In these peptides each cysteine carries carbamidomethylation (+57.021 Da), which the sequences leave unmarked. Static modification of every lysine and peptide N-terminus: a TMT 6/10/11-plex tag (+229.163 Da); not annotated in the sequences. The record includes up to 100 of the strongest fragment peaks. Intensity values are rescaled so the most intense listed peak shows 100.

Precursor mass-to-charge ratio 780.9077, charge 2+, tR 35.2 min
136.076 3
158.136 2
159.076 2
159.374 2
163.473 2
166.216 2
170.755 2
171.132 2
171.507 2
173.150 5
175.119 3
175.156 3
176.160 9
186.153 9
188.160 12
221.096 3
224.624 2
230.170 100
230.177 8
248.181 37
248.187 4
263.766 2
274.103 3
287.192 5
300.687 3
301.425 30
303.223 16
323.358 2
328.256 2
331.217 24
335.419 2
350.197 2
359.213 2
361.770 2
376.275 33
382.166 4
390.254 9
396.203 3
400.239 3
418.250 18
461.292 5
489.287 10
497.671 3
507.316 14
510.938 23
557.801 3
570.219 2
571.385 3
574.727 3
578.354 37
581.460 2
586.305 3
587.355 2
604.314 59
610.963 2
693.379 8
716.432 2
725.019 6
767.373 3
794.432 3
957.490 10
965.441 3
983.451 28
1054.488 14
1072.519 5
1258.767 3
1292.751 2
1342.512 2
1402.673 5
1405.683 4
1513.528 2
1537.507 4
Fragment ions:
y(1)	376.275
y(2)	507.316
y(3)	578.354
y(4)	693.379
y(5)	794.432
y(6)	957.490
y(7)	1072.519
b(1)	331.217
b(2)	418.250
b(3)	489.287
b(4)	604.314
b(5)	767.373
b(7)	983.451
b(8)	1054.488
b(2)-18	400.239
b(4)-18	586.305
b(7)-18	965.441
a(1)	303.223
a(2)	390.254
a(3)	461.292
int SA	159.076
int SAD	274.103
imm(Y)	136.076
whole tag	230.170
Top candidate: TSADYTDAMK (firm)
Monoisotopic mass: 1559.7907 Da
Mass error: +6.5 ppm
Explained intensity: 63%
Source protein: NPC intracellular cholesterol transporter 1 (Npc1, O35604)
Position in protein: 1046-1055
Protein's organism: Mus musculus
Observed mass: 1559.801 Da

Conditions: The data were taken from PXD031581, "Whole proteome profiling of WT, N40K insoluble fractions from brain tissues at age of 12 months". Source species: Mus musculus. Recorded for this sample: run type: fraction series; material: hippocampus; time: 12 months of age; extract: RIPA-insoluble fraction (8 M urea, 2% SDS); tmt mix: wild type and N40K transgenic; fraction: 34. Cleavage enzyme: trypsin. MS/MS on Q Exactive HF, fragmentation by HCD.